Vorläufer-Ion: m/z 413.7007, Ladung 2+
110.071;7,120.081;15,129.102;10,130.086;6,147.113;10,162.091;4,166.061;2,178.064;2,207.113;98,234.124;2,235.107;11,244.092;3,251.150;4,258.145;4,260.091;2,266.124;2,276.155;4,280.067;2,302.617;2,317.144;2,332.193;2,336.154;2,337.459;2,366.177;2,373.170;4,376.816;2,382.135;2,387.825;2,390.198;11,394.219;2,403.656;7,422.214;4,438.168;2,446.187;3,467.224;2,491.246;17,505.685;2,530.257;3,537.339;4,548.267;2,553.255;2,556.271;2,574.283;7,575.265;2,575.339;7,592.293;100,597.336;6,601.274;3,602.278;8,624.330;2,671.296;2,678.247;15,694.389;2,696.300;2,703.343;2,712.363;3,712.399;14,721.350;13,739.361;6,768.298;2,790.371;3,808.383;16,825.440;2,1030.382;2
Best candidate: SFTTNEK
Certainty: 0.99
Could also be: none
Calculated monoisotopic mass: 825.3868 Da
Precursor error: -0.0 ppm
Matched intensity: 67%
Protein: Tripartite motif-containing protein 29 (Trim29, Q8R2Q0)
Residues: 301-307
Organism: Mus musculus
Neutral mass: 825.387 Da
Order not shown by the fragments: none
Peaks accounted for: 592.293 y5, 207.113 a2, 491.246 y4, 120.081 Imm-F, 721.350 y6-H2O, 390.198 y3, 235.107 b2, 129.102 y1-H2O, 147.113 y1, 574.283 y5-H2O, 130.086 y1-NH3, 739.361 y6, 276.155 y2, 258.145 y2-H2O, 373.170 y3-NH3, 446.187 internal TTNE, 244.092 internal NE, 317.144 internal TTN, 575.265 y5-NH3, 336.154 b3

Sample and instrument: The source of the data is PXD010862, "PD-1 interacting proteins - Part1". Sample species: Mus musculus. The sample: material: CD4+ effector T cells; extract: Strep-Tactin affinity purification of PD-1 complexes. Enzymatic digestion was performed using trypsin. Source instrument: Orbitrap Fusion Lumos. Charge deconvolution was applied to those fragments whose charge was readable.